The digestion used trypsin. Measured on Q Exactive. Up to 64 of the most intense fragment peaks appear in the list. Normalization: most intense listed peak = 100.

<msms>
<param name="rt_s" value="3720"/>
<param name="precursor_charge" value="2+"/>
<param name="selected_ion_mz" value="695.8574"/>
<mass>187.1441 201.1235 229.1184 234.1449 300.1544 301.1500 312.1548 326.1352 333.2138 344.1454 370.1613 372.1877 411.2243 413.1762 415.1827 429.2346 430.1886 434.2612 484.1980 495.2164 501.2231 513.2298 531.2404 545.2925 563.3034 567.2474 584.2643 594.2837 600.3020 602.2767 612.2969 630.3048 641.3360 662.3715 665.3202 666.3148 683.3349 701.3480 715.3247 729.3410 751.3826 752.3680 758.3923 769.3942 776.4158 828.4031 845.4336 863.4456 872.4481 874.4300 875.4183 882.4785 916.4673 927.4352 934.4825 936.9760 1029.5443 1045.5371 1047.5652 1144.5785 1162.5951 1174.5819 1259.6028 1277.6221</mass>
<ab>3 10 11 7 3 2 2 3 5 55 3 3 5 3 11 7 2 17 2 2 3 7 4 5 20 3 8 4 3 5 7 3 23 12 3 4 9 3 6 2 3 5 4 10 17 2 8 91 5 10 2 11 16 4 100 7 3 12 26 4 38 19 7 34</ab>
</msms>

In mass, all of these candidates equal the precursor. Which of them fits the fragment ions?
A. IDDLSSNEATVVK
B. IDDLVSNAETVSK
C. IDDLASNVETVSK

Best fit: C
Number of matched b and y ions: 6 for A, 11 for B and 15 for C.

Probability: 99%
Labelled peaks: 201.1235 is a2+, 229.1184 is b2+, 234.1449 is y2+, 300.1544 is DLA internal, 301.1500 is SNV internal, 326.1352 is b3-H2O+, 333.2138 is y3+, 344.1454 is b3+, 372.1877 is ASNV internal, 415.1827 is DDLA internal, 429.2346 is VETV internal, 434.2612 is y4+, 545.2925 is y5-H2O+, 563.3034 is y5+, 630.3048 is y12-H2O++, 662.3715 is y6+, 701.3480 is a7+, 729.3410 is b7+, 776.4158 is y7+, 828.4031 is b8+, 845.4336 is y8-H2O+, 863.4456 is y8+, 916.4673 is y9-H2O+, 934.4825 is y9+, 1047.5652 is y10+, 1144.5785 is y11-H2O+, 1162.5951 is y11+, 1259.6028 is y12-H2O+, 1277.6221 is y12+